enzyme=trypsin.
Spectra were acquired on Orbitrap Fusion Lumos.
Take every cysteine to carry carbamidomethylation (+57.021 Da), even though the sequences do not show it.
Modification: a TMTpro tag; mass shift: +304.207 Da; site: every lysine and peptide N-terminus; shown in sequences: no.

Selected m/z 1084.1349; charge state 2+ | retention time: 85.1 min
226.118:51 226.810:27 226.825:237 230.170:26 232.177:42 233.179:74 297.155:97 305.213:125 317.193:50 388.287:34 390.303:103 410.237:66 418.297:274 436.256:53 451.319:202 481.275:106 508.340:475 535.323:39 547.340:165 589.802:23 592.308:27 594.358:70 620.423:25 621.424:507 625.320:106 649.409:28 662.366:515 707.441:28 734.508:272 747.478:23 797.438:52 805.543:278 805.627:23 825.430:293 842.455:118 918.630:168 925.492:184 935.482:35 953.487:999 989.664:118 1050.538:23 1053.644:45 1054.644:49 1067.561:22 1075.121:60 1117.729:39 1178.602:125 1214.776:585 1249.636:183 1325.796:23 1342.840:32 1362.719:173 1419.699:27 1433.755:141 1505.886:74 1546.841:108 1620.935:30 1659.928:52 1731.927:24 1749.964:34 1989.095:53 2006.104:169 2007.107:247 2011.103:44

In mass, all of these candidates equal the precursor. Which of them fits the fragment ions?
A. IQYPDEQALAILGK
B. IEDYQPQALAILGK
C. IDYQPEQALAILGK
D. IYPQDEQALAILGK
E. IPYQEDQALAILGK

IEDYQPQALAILGK, labeled B.

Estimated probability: 0.99
Peak annotations: 226.118 [internal QP] | 297.155 [internal PQA] | 305.213 [cleaved tag] | 390.303 [a1] | 410.237 [internal PQAL] | 418.297 [b1] | 451.319 [y1] | 481.275 [internal PQALA] | 508.340 [y2] | 547.340 [b2] | 594.358 [internal PQALAI] | 621.424 [y3] | 662.366 [b3] | 734.508 [y4] | 797.438 [a4] | 805.543 [y5] | 825.430 [b4] | 918.630 [y6] | 925.492 [a5] | 935.482 [b5-H2O] | 953.487 [b5] | 989.664 [y7] | 1050.538 [b6] | 1075.121 [precursor-H2O++] | 1117.729 [y8] | 1178.602 [b7] | 1214.776 [y9] | 1249.636 [b8] | 1325.796 [y10-NH3] | 1342.840 [y10] | 1362.719 [b9] | 1433.755 [b10] | 1505.886 [y11] | 1546.841 [b11] | 1620.935 [y12] | 1659.928 [b12] | 1749.964 [y13]